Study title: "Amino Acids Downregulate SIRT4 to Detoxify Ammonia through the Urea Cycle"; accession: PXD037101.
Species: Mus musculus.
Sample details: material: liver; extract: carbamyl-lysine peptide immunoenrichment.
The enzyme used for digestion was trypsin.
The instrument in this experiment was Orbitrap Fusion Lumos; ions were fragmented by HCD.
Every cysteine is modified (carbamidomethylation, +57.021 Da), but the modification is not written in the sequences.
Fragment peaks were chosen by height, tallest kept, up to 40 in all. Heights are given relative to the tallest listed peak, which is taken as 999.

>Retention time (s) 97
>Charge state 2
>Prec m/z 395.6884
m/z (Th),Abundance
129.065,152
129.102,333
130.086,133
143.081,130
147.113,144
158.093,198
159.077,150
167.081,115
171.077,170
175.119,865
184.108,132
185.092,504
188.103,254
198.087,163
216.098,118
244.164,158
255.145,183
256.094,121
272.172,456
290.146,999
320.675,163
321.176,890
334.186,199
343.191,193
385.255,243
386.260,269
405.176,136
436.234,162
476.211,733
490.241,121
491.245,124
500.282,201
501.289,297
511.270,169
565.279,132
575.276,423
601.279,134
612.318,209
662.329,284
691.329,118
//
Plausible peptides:
#1 NTVADDR - 99%
Modified residues: none
Molecular formula: C30H51N11O14
Mass error: +0.7 ppm
Explained intensity: 36%
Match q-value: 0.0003
Protein: N-fatty-acyl-amino acid synthase/hydrolase PM20D1 (Pm20d1, Q8C165)
Protein positions: 380-386
Organism: Mus musculus
Order not shown by the fragments: N1-T2
Identified fragments: 158.093 -> y1-NH3, 175.119 -> y1, 188.103 -> a2, 198.087 -> b2-H2O, 216.098 -> b2, 290.146 -> y2, 405.176 -> y3, 476.211 -> y4, 575.276 -> y5